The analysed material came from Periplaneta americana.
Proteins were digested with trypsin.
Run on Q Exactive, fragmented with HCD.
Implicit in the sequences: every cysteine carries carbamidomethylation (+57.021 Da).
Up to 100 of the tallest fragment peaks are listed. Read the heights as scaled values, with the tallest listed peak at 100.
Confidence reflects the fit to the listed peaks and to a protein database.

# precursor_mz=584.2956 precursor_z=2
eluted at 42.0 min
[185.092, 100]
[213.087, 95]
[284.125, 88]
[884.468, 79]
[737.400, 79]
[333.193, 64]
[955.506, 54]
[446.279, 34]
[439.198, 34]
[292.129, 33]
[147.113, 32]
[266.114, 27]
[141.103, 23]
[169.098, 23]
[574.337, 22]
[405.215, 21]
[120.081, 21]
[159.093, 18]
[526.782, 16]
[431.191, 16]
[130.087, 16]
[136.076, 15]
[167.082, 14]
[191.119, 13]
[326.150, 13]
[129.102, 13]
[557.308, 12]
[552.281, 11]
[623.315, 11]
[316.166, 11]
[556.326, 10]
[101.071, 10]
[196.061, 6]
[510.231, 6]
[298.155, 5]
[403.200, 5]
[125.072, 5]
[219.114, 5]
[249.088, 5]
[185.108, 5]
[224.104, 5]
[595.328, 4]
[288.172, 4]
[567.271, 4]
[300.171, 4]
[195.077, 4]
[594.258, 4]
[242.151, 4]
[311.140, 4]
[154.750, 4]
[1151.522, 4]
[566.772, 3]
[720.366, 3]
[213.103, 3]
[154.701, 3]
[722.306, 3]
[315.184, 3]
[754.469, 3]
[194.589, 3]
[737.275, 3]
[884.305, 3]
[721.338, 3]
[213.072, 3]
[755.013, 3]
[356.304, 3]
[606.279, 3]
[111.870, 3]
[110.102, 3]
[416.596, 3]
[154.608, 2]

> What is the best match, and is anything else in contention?
#1 DPAFYQLWK	99%

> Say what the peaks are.
147.11 y1 | 333.19 y2 | 446.28 y3 | 574.34 y4 | 737.40 y5 | 884.47 y6 | 955.51 y7 | 526.78 y8^2+ | 213.09 b2 | 284.13 b3 | 431.19 b4 | 594.26 b5 | 129.10 y1-H2O | 130.09 y1-NH3 | 315.18 y2-H2O | 316.17 y2-NH3 | 556.33 y4-H2O | 557.31 y4-NH3 | 720.37 y5-NH3 | 195.08 b2-H2O | 266.11 b3-H2O | 185.09 a2 | 403.20 a4 | 141.10 int. PA-CO | 169.10 int. PA | 191.12 int. AF-CO | 219.11 int. AF | 242.15 int. QL | 292.13 int. YQ | 300.17 int. LW | 311.14 int. FY | 405.22 int. YQL | 439.20 int. FYQ | 552.28 int. FYQL | 101.07 imm(Q) | 120.08 imm(F) | 136.08 imm(Y) | 159.09 imm(W)

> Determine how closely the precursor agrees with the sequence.
The calculated m/z is 584.2953, so the error is +0.5 ppm.

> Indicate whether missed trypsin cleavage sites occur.
No, none.